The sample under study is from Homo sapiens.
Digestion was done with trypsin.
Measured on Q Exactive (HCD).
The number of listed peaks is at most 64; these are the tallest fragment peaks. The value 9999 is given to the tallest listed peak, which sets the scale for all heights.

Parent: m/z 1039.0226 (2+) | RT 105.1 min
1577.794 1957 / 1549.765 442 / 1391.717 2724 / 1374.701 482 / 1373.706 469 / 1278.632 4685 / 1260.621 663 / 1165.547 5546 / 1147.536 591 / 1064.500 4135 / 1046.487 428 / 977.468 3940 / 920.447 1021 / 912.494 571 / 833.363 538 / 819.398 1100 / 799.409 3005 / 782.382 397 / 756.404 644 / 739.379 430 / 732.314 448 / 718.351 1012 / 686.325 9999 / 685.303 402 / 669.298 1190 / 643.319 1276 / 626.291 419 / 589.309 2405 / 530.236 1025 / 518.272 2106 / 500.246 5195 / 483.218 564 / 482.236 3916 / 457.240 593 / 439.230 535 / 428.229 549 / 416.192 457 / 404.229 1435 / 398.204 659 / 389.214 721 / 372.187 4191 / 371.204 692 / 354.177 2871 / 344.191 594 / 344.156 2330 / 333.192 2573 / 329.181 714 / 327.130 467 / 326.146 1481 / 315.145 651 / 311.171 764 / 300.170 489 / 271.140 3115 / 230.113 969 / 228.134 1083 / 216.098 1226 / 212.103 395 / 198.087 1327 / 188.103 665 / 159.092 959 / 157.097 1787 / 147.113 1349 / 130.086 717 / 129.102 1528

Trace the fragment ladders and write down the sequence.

Precursor at m/z 1039.0226 and 2+, hence neutral mass 2076.031 Da.

Reading the y ions from the C-terminus, with water plus a proton (19.018) as the start:
y1 147.113: +128.095 = K
y2 333.192: +186.079 = W
y3 404.229: +71.037 = A
y4 518.272: +114.043 = N
y5 589.309: +71.037 = A
y6 718.351: +129.042 = E
y7 819.398: +101.047 = T
y8 920.447: +101.049 = T
y9 977.468: +57.021 = G
y10 1064.500: +87.032 = S
y11 1165.547: +101.047 = T
y12 1278.632: +113.085 = L/I
y13 1391.717: +113.085 = L/I
y14 1577.794: +186.077 = W
Remaining mass between the last y ion and MH+: 499.24 = unidentified residues

b ladder from the N-terminus, baseline proton = 1.007:
b? 157.097: +156.090 = a gap (could be R, or G + V, in either order)
b? 271.140: +114.043 = N
b? 372.187: +101.047 = T
b? 500.246: +128.059 = Q
b? 686.325: +186.079 = W
b? 799.409: +113.084 = L/I
b? 912.494: +113.085 = L/I

That gives [156.090]NTQWLLTSGTTEANAWK; these steps do not settle the rest. Each L may be isoleucine.

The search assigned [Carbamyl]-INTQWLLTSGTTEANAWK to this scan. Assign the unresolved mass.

156.090 Da is [Carbamyl]-I, whose residues add up to 156.090.
Whole peptide: calculated 2076.028 Da, measured 2076.031.

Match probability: 90%
Peaks accounted for:
ion	m/z
a(1)	129.102
y(1)-NH3	130.086
y(1)	147.113
b(1)	157.097
immonium W	159.092
int NT-CO	188.103
int NT-H2O	198.087
int TQ-H2O	212.103
int NT	216.098
int TQ	230.113
b(2)	271.140
int WL	300.170
int QW	315.145
int NTQ-H2O	326.146
y(2)	333.192
int NTQ	344.156
a(3)	344.191
b(3)-H2O	354.177
b(3)	372.187
y(3)	404.229
int TQW	416.192
int QWL	428.229
b(4)-H2O	482.236
b(4)-NH3	483.218
b(4)	500.246
y(4)	518.272
int NTQW	530.236
y(5)	589.309
b(5)-NH3	669.298
b(5)	686.325
y(6)	718.351
b(6)-NH3	782.382
b(6)	799.409
y(7)	819.398
b(7)	912.494
y(8)	920.447
y(9)	977.468
y(10)-H2O	1046.487
y(10)	1064.500
y(11)-H2O	1147.536
y(11)	1165.547
y(12)-H2O	1260.621
y(12)	1278.632
y(13)-H2O	1373.706
y(13)-NH3	1374.701
y(13)	1391.717
y(14)	1577.794